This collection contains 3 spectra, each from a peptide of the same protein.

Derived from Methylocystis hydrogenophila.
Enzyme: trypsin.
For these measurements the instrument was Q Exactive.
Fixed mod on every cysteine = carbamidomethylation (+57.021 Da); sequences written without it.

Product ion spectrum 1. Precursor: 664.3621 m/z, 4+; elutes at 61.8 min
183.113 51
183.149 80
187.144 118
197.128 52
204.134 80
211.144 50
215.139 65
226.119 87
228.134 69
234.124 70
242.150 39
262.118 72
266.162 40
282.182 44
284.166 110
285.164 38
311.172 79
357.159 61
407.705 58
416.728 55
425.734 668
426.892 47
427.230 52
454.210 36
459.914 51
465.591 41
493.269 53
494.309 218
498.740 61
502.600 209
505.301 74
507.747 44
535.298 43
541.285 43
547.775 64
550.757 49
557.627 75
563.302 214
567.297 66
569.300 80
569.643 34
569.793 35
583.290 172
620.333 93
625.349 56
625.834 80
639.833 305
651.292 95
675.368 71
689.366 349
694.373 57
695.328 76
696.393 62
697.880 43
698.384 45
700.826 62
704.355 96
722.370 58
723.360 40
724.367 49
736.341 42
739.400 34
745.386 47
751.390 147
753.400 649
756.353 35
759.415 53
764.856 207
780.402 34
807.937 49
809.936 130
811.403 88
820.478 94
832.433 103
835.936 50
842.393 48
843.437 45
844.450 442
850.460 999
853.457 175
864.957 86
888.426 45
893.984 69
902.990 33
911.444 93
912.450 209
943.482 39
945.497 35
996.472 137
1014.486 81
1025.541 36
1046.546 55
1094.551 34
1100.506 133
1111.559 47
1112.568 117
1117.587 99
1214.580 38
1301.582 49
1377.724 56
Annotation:
494.31 → y4
625.35 → y5
696.39 → y6
753.40 → y7
850.46 → y8
425.73 → y8^2+
843.44 → b7
547.78 → b10^2+
583.29 → b11^2+
639.83 → b12^2+
426.89 → b12^3+
1377.72 → b13
689.37 → b13^2+
459.91 → b13^3+
502.60 → b14^3+
809.94 → b15^2+
853.46 → b16^2+
569.30 → b16^3+
902.99 → b17^2+
266.16 → y2-H2O
1112.57 → y21-NH3^2+
844.45 → b16-H2O^2+
893.98 → b17-H2O^2+
183.15 → PI-CO internal
187.14 → LT-CO internal
197.13 → VP internal
211.14 → PI internal
215.14 → LT internal
226.12 → PGA internal
228.13 → VQ internal
242.15 → QL internal
357.16 → PGAM internal
454.21 → PGAMP internal
567.30 → PGAMPI internal
427.23 → b12^3+ isotope
Peptide call: KLTAYHEGGHALVQLSVPGAMPIHK (prob. 99%)

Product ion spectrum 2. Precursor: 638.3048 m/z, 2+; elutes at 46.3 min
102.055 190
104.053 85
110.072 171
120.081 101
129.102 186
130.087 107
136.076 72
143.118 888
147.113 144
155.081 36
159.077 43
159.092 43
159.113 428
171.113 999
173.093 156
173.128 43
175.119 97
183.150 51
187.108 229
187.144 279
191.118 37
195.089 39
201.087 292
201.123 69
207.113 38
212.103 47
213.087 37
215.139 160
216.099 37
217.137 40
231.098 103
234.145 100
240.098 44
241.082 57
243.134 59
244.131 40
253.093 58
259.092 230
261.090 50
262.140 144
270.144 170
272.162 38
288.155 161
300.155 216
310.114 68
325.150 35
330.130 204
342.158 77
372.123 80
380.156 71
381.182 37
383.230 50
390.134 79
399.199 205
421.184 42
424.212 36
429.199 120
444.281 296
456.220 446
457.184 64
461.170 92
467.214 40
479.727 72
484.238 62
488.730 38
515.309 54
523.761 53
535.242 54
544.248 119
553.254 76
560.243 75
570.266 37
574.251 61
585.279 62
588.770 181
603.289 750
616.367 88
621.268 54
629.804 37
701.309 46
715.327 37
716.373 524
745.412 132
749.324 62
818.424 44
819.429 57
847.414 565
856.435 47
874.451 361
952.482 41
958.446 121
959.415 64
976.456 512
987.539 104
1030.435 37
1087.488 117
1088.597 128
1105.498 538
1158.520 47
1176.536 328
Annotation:
147.11 → y1
262.14 → y2
399.20 → y3
456.22 → y4
603.29 → y5
716.37 → y6
847.41 → y7
424.21 → y7^2+
976.46 → y8
488.73 → y8^2+
1105.50 → y9
553.25 → y9^2+
1176.54 → y10
588.77 → y10^2+
171.11 → b2
300.16 → b3
429.20 → b4
560.24 → b5
129.10 → y1-H2O
130.09 → y1-NH3
244.13 → y2-H2O
585.28 → y5-H2O
958.45 → y8-H2O
479.73 → y8-H2O^2+
1087.49 → y9-H2O
544.25 → y9-H2O^2+
1158.52 → y10-H2O
143.12 → a2
272.16 → a3
173.09 → AE-CO internal
195.09 → GH internal
201.09 → AE internal
231.10 → EE-CO internal
241.08 → EE-H2O internal
253.09 → HD internal
259.09 → EE internal
261.09 → EM internal
310.11 → GHD internal
330.13 → AEE internal
342.16 → FGH internal
372.12 → EEM-H2O internal
390.13 → EEM internal
457.18 → FGHD internal
461.17 → AEEM internal
102.06 → immonium E
104.05 → immonium M
110.07 → immonium H
120.08 → immonium F
Peptide call: VAEEMIFGHDK (prob. 99%)

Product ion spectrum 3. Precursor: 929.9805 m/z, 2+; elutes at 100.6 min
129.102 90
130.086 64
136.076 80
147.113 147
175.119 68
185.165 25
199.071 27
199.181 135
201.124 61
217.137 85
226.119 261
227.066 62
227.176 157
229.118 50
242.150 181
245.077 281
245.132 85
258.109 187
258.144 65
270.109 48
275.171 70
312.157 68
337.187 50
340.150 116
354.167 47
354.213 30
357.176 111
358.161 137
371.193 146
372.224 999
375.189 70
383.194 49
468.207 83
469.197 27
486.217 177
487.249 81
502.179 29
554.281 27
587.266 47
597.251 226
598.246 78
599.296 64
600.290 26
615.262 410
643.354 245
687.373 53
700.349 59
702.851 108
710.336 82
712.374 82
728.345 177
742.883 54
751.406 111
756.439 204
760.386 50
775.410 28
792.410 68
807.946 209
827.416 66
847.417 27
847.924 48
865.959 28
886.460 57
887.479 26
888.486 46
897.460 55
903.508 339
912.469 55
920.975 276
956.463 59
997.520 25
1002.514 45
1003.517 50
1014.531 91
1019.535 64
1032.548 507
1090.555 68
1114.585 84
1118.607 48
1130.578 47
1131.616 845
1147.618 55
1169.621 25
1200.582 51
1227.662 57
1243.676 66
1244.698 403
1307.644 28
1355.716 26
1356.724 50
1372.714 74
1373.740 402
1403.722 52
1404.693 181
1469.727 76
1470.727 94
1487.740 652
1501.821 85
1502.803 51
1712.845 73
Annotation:
147.11 → y1
275.17 → y2
372.22 → y3
487.25 → y4
643.35 → y5
756.44 → y6
903.51 → y7
1032.55 → y8
1131.62 → y9
1244.70 → y10
1373.74 → y11
687.37 → y11^2+
751.41 → y12^2+
807.95 → y13^2+
245.08 → b2
358.16 → b3
486.22 → b4
615.26 → b5
728.35 → b6
827.42 → b7
956.46 → b8
1372.71 → b11
1487.74 → b12
1712.85 → b14
129.10 → y1-H2O
130.09 → y1-NH3
258.14 → y2-NH3
354.21 → y3-H2O
1014.53 → y8-H2O
1114.59 → y9-NH3
1227.66 → y10-NH3
1355.72 → y11-H2O
1356.72 → y11-NH3
742.88 → y12-NH3^2+
227.07 → b2-H2O
340.15 → b3-H2O
468.21 → b4-H2O
469.20 → b4-NH3
597.25 → b5-H2O
710.34 → b6-H2O
1469.73 → b12-H2O
1470.73 → b12-NH3
847.92 → b14-H2O^2+
587.27 → a5
700.35 → a6
920.98 → precursor-H2O^2+
201.12 → DL-CO internal
226.12 → PQ internal
229.12 → DL internal
242.15 → LQ internal
258.11 → QE internal
357.18 → DLQ internal
371.19 → LQE internal
Peptide call: EDLQEIVEFLRDPQK (prob. 99%)

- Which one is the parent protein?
  ATP-dependent zinc metalloprotease FtsH (ftsH, A0ABX6EL34, Methylocystis rosea).

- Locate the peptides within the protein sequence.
  EDLQEIVEFLRDPQK (167-181), KLTAYHEGGHALVQLSVPGAMPIHK (414-438), VAEEMIFGHDK (479-489).

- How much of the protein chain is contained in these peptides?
  Coverage = 51/638 residues = 8%.